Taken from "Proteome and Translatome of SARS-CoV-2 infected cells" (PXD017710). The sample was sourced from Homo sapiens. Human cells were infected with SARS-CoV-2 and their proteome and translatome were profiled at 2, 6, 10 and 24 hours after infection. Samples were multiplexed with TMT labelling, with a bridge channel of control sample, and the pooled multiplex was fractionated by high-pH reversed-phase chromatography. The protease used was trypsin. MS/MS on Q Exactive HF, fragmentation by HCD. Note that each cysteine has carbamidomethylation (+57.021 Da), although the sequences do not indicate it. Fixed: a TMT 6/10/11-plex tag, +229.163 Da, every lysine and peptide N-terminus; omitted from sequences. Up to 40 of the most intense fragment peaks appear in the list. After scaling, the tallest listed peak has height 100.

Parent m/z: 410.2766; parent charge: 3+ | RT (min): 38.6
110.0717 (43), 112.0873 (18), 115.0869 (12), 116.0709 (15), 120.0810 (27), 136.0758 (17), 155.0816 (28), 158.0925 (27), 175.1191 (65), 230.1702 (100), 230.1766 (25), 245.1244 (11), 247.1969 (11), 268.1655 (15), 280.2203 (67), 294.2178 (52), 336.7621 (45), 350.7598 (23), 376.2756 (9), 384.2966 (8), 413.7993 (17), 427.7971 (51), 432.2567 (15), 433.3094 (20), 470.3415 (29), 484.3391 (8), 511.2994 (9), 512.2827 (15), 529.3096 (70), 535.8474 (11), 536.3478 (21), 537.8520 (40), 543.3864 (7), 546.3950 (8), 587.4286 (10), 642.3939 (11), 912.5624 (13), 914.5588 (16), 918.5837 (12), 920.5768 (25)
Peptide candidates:
* KIPGISR (99%)
Molecular formula: C50[13C]8H103N13[15N]2O13; Monoisotopic mass: 1227.8069 Da; Precursor error: +0.9 ppm; Intensity explained: 49%; Protein's organism: Homo sapiens; Order not shown by the fragments: none
Fragment matches: immonium R-NH3 at 112.0873; y1-NH3 at 158.0925; y1 at 175.1191; whole tag at 230.1702; y2-NH3 at 245.1244; IPG internal at 268.1655; b1(2+) at 294.2178; b2(2+) at 350.7598; b4(2+) at 427.7971; y4 at 432.2567; b5(2+) at 484.3391; y5-H2O at 511.2994; y5-NH3 at 512.2827; y5 at 529.3096; b1 at 587.4286; y6 at 642.3939